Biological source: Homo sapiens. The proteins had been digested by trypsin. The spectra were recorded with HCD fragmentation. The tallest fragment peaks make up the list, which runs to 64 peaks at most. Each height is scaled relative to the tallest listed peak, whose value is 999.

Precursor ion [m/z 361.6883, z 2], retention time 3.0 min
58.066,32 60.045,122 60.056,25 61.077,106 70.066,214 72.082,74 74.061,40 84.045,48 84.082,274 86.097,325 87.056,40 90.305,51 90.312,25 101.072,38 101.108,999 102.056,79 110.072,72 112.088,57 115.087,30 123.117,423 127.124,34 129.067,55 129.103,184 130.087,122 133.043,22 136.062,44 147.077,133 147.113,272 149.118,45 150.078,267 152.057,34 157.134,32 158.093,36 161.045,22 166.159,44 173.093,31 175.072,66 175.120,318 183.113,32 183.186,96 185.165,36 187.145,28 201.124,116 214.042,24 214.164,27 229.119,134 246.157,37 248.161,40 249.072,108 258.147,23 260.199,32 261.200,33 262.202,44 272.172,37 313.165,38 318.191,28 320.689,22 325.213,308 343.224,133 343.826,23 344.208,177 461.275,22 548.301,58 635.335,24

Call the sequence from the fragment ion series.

The precursor's neutral mass is 721.362 Da, given m/z 361.6883 and charge 2+.

Reading from the C-terminal end, the y series starts at water plus a proton (19.018):
y1 147.113: +128.095 = K
y2 260.199: +113.086 = L/I
y4 461.275: +201.076 = a gap, perhaps N + S
y5 548.301: +87.026 = S
y6 635.335: +87.034 = S
Interval from the last y ion to the full peptide (MH+): 87.03 = S

Together the steps give SSS<gap 201.076>LK, with each open stretch written as its mass. Any L could be I.

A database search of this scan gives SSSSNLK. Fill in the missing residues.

SN weighs 201.075, for the gap of 201.076.
Total: 721.361 Da calculated, 721.362 Da from the precursor.

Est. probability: 0.99
Peak assignments:
- 147.113: y1
- 260.199: y2
- 461.275: y4
- 548.301: y5
- 635.335: y6
- 175.072: b2
- 129.103: y1-H2O
- 130.087: y1-NH3
- 60.045: a1
- 147.077: a2
- 84.082: immonium K-NH3
- 86.097: immonium L/I
- 87.056: immonium N
- 101.108: immonium K